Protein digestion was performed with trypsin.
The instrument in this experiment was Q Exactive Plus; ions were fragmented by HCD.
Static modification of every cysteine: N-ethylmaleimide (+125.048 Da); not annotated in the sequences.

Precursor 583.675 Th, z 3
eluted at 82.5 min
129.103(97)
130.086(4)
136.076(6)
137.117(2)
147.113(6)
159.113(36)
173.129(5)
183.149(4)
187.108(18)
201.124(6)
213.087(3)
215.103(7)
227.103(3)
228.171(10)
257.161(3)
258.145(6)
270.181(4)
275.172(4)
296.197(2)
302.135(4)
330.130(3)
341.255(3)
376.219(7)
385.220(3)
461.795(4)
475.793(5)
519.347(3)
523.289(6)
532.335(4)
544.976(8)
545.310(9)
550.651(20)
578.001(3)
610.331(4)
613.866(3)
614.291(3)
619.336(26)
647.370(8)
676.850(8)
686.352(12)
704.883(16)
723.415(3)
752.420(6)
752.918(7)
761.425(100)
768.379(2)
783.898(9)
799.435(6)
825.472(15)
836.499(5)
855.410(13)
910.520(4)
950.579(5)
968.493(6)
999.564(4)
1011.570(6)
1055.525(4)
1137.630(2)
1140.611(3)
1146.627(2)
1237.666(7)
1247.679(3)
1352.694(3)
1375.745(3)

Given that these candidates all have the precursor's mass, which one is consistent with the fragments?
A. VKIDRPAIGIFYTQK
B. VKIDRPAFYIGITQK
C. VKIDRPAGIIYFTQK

C - VKIDRPAGIIYFTQK. Matched b and y ions per candidate: 15 for A, 10 for B and 17 for C.

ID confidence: confident, 99%
Fragment matches: 761.425 y13 2+ | 129.103 y1-H2O | 550.651 y14 3+ | 704.883 y12 2+ | 825.472 y14 2+ | 686.352 y5 | 228.171 b2 | 647.370 y11 2+ | 376.219 y3 | 752.918 y13-NH3 2+ | 147.113 y1 | 523.289 y4 | 136.076 Imm-Y | 258.145 y2-NH3 | 799.435 y6 | 752.420 y13-H2O 2+ | 475.793 b9 2+ | 950.579 b9 | 532.335 b10 2+ | 275.172 y2 | 130.086 y1-NH3 | 341.255 b3 | 613.866 b11 2+ | 385.220 int(IDR) | 257.161 y2-H2O | 578.001 parent-NH3 3+ | 1137.630 y10